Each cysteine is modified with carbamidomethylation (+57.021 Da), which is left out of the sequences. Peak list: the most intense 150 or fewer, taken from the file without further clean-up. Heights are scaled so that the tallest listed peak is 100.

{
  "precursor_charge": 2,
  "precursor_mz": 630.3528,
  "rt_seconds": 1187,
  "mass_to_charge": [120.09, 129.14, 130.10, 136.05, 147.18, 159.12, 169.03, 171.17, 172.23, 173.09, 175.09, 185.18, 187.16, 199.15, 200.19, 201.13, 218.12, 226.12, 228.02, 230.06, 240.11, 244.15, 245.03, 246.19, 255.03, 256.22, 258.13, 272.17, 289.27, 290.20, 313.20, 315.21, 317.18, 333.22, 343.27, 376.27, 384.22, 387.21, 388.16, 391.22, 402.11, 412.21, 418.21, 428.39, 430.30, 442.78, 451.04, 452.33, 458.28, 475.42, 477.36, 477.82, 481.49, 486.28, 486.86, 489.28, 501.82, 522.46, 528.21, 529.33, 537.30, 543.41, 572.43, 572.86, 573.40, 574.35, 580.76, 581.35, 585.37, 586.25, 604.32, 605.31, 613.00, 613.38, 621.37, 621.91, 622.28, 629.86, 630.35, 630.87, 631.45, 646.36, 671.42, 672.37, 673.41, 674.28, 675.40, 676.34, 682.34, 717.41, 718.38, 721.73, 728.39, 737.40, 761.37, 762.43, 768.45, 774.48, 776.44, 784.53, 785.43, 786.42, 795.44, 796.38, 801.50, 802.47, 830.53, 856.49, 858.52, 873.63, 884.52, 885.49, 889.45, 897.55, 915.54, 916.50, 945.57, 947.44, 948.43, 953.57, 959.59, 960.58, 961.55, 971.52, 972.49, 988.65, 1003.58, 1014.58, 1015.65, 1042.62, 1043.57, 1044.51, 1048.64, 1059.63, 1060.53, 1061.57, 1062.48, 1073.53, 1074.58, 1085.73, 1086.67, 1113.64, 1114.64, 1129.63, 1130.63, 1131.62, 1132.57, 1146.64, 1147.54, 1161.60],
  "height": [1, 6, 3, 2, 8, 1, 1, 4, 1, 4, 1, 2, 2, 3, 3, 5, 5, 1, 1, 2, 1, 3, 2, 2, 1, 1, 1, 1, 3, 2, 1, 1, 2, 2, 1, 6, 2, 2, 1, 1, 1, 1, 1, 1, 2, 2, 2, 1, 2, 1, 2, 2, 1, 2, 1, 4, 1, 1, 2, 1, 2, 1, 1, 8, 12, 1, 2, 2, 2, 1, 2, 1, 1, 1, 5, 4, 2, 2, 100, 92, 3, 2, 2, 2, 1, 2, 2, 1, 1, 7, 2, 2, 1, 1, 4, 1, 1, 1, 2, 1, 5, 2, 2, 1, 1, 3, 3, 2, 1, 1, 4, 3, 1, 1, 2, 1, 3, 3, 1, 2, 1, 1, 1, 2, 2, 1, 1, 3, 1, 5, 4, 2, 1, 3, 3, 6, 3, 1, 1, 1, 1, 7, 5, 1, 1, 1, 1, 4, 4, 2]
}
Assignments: {"129.14": "y1-H2O", "147.18": "y1", "200.19": "y2-H2O", "218.12": "y2", "244.15": "a2", "272.17": "b2", "289.27": "y3", "376.27": "y4", "387.21": "b3", "475.42": "y5", "486.28": "b4", "572.86": "y11++", "585.37": "b5", "621.37": "prec-H2O++", "672.37": "b6", "675.40": "y7", "768.45": "b7-NH3", "774.48": "y8", "785.43": "b7", "786.42": "b7 iso1", "873.63": "y9", "884.52": "b8", "885.49": "b8 iso1", "953.57": "b9-H2O", "971.52": "b9", "988.65": "y10", "1042.62": "b10", "1043.57": "b10 iso1", "1113.64": "b11", "1114.64": "b11 iso1"}
Peptide: DRDVVSLVSAAK [99%]
Calculated monoisotopic mass: 1258.6881 Da; Precursor mass error: +2.3 ppm; Intensity explained: 20%; Bonds covered: 11 of 11; Protein: OBG-type G domain-containing protein (Nmar_0980, A9A3E4); Location: 391-402; Protein's organism: Nitrosopumilus maritimus; Order taken from the database: none

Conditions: Sample: Nitrosopumilus maritimus SCM1. Recorded for this sample: strain: SCM1; material: whole cells; medium: trace metal clean medium with 1 mM ammonia. Proteolytic enzyme: trypsin. The instrument in this experiment was Orbitrap Fusion. Fragment tolerance: 0.5 m/z.